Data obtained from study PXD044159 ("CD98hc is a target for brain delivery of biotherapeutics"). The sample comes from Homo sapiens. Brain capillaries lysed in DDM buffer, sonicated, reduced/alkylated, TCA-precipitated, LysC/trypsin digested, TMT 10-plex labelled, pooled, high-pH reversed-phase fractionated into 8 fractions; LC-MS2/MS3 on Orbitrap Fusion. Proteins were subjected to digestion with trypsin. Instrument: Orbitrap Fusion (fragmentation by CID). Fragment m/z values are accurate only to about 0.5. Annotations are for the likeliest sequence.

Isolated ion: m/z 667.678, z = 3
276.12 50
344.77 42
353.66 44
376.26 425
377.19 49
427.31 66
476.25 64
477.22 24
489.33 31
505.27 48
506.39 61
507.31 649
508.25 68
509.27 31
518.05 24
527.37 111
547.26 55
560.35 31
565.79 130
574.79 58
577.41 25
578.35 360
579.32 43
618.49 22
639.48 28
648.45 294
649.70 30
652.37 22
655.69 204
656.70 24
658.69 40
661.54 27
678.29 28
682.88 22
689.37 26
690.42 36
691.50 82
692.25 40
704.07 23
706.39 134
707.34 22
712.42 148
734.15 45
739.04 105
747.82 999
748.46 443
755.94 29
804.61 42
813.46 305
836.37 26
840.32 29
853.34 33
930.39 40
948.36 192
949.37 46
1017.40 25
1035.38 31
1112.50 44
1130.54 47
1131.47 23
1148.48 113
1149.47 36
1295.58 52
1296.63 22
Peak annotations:
* 376.26 = y1 +K(tmt)
* 507.31 = y2 +M
* 578.35 = y3 +A
* 706.39 = y4 +Q
* 353.66 = y4^2
* 427.31 = y5^2 +F
* 527.37 = y7^2 +SL
* 948.36 = b8
* 1035.38 = b9 +S
* 1148.48 = b10 +L
* 1295.58 = b11 +F
* 648.45 = b11^2
* 712.42 = b12^2 +Q
* 747.82 = b13^2 +A
* 489.33 = y2-H2O
* 560.35 = y3-H2O
* 930.39 = b8-H2O
* 1017.40 = b9-H2O
* 1130.54 = b10-H2O
* 565.79 = b10-H2O^2
* 739.04 = b13-H2O^2
* 813.46 = y12^2 or b14^2
* 377.19 = y1 M+1
* 508.25 = y2 M+1
* 579.32 = y3 M+1
* 707.34 = y4 M+1
* 949.37 = b8 M+1
* 1149.47 = b10 M+1
* 1296.63 = b11 M+1
Proposed sequence: DPYTEQTISLFQAMK(tmt), almost certain
Modifications: a TMT 6/10/11-plex tag on K15
Formula: C87[13C]4H142N19[15N]O28S
Calculated monoisotopic mass: 2000.0128 Da
Share of listed intensity explained: 71%
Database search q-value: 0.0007
Taxon: Homo sapiens
Neutral mass: 2000.012 Da
Order taken from the database: D1-I8